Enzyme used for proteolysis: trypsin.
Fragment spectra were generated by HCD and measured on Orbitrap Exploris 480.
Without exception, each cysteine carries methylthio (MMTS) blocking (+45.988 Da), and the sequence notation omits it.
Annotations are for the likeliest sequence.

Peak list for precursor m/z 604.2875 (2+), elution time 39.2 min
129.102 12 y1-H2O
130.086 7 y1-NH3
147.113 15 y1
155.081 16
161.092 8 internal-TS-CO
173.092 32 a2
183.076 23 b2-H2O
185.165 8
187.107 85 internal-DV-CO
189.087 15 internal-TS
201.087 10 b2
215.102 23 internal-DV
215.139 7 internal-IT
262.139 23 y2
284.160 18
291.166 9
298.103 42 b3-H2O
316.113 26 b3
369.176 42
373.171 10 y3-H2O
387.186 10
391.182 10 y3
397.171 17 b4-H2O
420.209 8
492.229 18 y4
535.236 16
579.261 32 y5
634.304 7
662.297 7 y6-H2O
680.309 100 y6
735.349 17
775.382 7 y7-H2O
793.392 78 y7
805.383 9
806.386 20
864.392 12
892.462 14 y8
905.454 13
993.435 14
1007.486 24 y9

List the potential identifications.
EADVITSTEDK (confidence 99%)

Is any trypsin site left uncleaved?
None were missed.

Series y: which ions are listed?
y1, y2, y3, y4, y5, y6, y7, y8 and y9.